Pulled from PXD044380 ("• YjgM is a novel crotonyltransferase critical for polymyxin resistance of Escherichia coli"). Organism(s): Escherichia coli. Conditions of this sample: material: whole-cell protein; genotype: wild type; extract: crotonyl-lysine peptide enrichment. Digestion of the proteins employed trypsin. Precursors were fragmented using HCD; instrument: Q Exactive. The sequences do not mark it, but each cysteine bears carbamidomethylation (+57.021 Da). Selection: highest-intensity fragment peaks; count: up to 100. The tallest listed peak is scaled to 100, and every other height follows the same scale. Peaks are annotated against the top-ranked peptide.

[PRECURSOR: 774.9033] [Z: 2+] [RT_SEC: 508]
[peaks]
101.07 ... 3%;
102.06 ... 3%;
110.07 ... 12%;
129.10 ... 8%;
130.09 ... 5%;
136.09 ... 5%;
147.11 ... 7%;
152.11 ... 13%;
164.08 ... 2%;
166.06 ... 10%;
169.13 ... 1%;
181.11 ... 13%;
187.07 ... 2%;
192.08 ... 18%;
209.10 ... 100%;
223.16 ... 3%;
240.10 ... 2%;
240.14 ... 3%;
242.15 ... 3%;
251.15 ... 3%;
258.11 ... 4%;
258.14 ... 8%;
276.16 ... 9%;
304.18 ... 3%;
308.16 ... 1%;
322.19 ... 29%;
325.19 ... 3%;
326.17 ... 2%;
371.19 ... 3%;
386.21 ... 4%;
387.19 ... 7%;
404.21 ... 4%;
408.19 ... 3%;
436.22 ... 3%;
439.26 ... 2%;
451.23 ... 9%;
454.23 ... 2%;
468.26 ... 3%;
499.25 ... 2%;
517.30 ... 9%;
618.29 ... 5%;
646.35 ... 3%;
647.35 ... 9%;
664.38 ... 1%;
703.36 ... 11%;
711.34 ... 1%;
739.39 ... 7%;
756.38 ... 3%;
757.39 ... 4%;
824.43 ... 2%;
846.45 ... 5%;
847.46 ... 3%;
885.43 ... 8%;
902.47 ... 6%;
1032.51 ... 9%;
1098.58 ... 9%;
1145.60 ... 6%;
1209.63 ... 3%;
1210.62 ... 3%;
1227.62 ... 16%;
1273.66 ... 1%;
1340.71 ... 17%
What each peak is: 101.07 [immonium Q]; 102.06 [immonium E]; 110.07 [immonium H]; 129.10 [y1-H2O]; 130.09 [y1-NH3]; 147.11 [y1]; 181.11 [a2]; 187.07 [int GE]; 209.10 [b2]; 223.16 [int HI-CO]; 240.10 [int QE-H2O]; 242.15 [int LQ]; 251.15 [int HI]; 258.11 [int QE]; 258.14 [y2-H2O]; 276.16 [y2]; 304.18 [b3-H2O]; 308.16 [int EK(+68.03)-H2O]; 322.19 [b3]; 325.19 [int K(+68.03)Q]; 326.17 [int EK(+68.03)]; 371.19 [int ELQ]; 386.21 [y3-H2O]; 387.19 [y3-NH3]; 404.21 [y3]; 436.22 [int EK(+68.03)Q-H2O]; 439.26 [int IEK(+68.03)]; 451.23 [b4]; 454.23 [int EK(+68.03)Q]; 517.30 [y4]; 646.35 [y5]; 647.35 [b5]; 703.36 [y6]; 739.39 [y12++]; 756.38 [y7-H2O]; 757.39 [b6-H2O]; 846.45 [b7]; 885.43 [y8-NH3]; 902.47 [y8]; 1032.51 [b9]; 1098.58 [y9]; 1145.60 [b10]; 1227.62 [y10]; 1273.66 [b11]; 1340.71 [y11]
Suggested sequence: AHIEK(+68.03)QAGELQEK, near certain, 99%
Mods: crotonylation on K5
Precursor error: -1.5 ppm
Matched intensity: 83%
Bonds covered: 11 of 12
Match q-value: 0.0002
Protein: Small ribosomal subunit protein uS5 (rpsE, P0A7W3)
Residues: 2-14
Taxon: Escherichia coli
Order not fixed by the main ion series: Q6-A7